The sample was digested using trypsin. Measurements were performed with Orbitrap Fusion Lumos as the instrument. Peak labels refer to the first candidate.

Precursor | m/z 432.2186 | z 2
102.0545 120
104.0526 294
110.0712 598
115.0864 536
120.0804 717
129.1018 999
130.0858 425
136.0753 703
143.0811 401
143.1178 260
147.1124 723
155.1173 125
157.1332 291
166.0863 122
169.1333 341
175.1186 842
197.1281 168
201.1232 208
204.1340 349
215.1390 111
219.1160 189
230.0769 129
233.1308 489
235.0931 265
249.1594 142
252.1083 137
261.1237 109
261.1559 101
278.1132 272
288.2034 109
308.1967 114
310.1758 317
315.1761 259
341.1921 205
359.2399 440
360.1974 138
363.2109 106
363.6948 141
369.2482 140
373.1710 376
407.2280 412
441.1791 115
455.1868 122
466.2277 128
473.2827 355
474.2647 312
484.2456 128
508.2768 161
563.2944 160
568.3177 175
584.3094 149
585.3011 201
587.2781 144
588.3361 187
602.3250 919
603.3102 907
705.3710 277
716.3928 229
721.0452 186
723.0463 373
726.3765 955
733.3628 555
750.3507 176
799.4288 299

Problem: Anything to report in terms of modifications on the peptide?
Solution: The answer is yes: oxidation on M1.

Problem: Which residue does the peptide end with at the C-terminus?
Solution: Residue: arginine (R).

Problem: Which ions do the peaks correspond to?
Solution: 102.0545 = immonium E | 104.0526 = immonium M | 175.1186 = y1 | 197.1281 = b2-CH4SO | 233.1308 = a2 | 261.1237 = b2 | 288.2034 = y2 | 359.2399 = y3 | 474.2647 = y4 | 585.3011 = y5-H2O | 603.3102 = y5 | 716.3928 = y6

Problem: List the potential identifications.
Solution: M[Oxidation]LEDAIR [99%]
Further peaks fit a co-eluting peptide: MMEIANR/2 at m/z 432.71, with 360.1974 = y3 | 473.2827 = y4 | 602.3250 = y5 | 733.3628 = y6